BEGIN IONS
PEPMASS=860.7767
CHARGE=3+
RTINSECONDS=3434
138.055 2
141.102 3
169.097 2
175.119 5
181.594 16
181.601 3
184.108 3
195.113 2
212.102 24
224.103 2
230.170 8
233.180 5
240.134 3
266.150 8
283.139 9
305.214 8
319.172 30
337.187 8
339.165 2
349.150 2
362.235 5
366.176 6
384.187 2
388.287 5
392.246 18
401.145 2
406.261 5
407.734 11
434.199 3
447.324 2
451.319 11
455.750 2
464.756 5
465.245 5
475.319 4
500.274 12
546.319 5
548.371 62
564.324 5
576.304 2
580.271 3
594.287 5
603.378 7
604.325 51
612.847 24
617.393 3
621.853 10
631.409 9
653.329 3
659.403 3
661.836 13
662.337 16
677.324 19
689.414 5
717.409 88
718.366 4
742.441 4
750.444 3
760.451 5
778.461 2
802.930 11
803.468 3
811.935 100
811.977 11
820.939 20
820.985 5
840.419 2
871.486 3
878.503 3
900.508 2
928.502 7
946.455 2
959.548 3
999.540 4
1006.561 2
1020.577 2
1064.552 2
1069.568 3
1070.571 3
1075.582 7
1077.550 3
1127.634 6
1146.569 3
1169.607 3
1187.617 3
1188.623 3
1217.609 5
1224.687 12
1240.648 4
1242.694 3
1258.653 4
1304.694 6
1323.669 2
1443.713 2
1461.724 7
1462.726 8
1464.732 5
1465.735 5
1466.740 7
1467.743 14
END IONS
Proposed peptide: [TMTpro]-SPDLPNATSAPPAAQET[Phospho]PK[TMTpro]
Reliability: very strong, 99%
Other candidates: none
Modified residues: a TMTpro tag on the N-terminus, phosphorylation on T17 and a TMTpro tag on K19; Protein match: Protein phosphatase 1J (Ppm1j, Q149T7); Residues: 25-43; Neutral mass: 2579.308 Da
Fragment ions: internal PAA = 240.134; internal APP = 266.150; internal PNA = 283.139; whole tag = 305.214; internal APPA = 337.187; internal PNAT = 384.187; b(1) = 392.246; y(1) = 451.319; internal PPAAQ = 465.245; y(2) = 548.371; y(8)-H3PO4^2 = 564.324; internal PPAAQE = 594.287; b(3) = 604.325; y(9)-H3PO4^2 = 612.847; y(3)-H3PO4 = 631.409; y(9)-NH3^2 = 653.329; y(9)^2 = 661.836; y(9)^2 iso1 = 662.337; a(4) = 689.414; b(4) = 717.409; y(4)-H3PO4 = 760.451; y(4)-H2O = 840.419; a(6) = 900.508; b(6) = 928.502; y(6)-H3PO4 = 959.548; b(7) = 999.540; y(8)-H3PO4 = 1127.634; b(9)-H2O = 1169.607; b(9) = 1187.617; b(9) iso1 = 1188.623; y(9)-H3PO4 = 1224.687; b(10)-H2O = 1240.648; b(10) = 1258.653; y(11)-H2O = 1462.726

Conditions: Sample source (organism): Mus musculus. Sample conditions: strain: Collaborative Cross strains (mixed in multiplex); material: heart; treatment: fasted 6 hours; extract: Fe-NTA phosphopeptide enrichment; multiplexed samples: male and female mice of 58 Collaborative Cross strains plus pooled reference. The protease here was trypsin. Dissociation method: HCD.